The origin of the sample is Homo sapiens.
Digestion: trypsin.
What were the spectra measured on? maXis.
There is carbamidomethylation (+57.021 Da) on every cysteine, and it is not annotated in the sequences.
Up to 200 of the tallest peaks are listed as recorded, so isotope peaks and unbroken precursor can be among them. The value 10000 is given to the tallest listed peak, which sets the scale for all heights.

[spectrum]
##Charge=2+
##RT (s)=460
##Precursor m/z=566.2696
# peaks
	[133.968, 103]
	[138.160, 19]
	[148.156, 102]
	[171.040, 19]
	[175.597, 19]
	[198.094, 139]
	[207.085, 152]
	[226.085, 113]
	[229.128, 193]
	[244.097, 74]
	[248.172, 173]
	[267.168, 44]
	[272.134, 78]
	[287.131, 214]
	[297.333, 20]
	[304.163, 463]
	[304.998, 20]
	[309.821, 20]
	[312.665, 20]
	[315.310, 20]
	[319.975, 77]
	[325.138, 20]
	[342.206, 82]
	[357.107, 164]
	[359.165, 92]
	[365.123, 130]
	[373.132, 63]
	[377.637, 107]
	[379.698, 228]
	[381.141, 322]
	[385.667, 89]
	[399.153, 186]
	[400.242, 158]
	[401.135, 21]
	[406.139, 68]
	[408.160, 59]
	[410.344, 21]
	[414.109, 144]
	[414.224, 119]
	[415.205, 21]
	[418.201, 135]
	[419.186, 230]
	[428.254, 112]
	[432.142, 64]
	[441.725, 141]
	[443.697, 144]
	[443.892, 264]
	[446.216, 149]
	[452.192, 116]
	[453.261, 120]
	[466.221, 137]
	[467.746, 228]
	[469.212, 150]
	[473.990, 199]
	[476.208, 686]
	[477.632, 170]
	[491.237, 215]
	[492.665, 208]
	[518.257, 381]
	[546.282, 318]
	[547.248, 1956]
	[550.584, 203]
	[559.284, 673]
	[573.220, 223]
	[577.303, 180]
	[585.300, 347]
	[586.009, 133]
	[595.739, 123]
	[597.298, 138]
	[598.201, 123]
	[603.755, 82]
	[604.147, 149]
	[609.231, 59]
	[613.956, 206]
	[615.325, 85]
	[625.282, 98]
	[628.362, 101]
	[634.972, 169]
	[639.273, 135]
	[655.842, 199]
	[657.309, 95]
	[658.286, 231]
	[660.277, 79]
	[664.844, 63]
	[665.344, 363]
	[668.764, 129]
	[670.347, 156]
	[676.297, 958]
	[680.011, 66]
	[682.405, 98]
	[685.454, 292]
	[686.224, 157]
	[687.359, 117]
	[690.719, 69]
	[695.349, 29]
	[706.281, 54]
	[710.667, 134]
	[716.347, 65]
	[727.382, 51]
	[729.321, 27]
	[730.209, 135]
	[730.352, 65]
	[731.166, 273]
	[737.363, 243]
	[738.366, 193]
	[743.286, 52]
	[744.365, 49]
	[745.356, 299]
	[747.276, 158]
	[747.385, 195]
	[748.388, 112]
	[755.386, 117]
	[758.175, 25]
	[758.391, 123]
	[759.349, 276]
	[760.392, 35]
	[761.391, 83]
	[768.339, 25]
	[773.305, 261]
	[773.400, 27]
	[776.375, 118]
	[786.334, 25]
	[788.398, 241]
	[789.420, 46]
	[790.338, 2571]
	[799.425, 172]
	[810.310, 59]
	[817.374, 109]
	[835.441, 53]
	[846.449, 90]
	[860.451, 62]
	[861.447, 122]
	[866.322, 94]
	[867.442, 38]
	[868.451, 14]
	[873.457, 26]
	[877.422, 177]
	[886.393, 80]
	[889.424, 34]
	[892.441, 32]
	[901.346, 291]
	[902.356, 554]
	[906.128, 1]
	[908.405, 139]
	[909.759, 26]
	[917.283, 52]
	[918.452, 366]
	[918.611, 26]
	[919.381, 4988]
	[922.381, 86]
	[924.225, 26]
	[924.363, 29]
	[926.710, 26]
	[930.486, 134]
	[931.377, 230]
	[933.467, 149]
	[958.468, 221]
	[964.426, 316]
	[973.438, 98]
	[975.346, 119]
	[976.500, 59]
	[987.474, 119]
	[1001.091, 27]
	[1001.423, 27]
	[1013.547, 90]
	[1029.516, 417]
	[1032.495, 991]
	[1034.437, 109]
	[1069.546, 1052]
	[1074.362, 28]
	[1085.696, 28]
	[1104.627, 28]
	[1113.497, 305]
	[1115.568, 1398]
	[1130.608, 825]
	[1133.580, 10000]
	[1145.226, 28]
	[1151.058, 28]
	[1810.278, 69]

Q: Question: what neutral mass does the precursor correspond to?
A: It comes to 1130.525 Da, via (m/z − 1.00728) × 2.

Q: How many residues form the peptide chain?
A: The peptide is 10 residues long.

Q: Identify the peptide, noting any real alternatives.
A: VIENEAGDER
Confidence in the match: 0.99

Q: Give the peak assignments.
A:
y2-NH3+	287.131
y2+	304.163
b3+	342.206
y3+	419.186
y4+	476.208
y5+	547.248
b5+	585.300
y6-H2O+	658.286
y6+	676.297
b7-H2O+	695.349
y7-NH3+	773.305
y7+	790.338
y8-NH3+	902.356
y8+	919.381

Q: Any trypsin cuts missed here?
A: No, none.

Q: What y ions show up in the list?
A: y2, y3, y4, y5, y6, y7 and y8.